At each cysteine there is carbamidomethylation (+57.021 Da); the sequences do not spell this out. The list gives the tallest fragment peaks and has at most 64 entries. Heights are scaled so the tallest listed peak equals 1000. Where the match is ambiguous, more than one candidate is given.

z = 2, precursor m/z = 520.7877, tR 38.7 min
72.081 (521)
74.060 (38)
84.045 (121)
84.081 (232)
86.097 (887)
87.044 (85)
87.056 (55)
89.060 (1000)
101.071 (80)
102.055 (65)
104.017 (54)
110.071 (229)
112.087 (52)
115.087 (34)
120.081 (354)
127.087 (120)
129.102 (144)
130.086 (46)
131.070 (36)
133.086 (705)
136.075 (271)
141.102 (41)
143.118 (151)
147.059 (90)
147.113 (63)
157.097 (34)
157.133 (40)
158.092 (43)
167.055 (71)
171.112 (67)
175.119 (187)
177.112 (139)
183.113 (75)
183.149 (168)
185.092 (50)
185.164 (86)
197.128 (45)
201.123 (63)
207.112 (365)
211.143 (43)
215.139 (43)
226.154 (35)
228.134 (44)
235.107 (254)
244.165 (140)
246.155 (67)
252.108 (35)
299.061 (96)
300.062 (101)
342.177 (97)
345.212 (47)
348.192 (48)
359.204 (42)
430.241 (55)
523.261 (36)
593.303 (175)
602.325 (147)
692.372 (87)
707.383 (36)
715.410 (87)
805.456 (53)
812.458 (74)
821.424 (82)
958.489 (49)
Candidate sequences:
1. LDPLNLEAR, probability 0.85
2. SFLVYAPSR isolated at M+1, probability 0.10
The fragments do not clearly separate these candidates.
Modified residues: none; Molecular formula: C45H77N13O15; Monoisotopic mass: 1039.5662 Da; Precursor mass error: -5.1 ppm; Matched intensity: 21%; Neutral mass: 1039.561 Da; Residues whose order the peaks leave open: L1-D2, N5-E7
Fragment annotation, taking the likeliest candidate: 86.10 immonium L/I, 175.12 y1, 602.33 y5, 84.05 immonium E-H2O, 715.41 y6, 812.46 y7, 246.16 y2, 102.06 immonium E, 201.12 a2, 87.06 immonium N, 112.09 immonium R-NH3, 158.09 y1-NH3

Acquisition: Proteolysis: trypsin. Fragmentation used: HCD.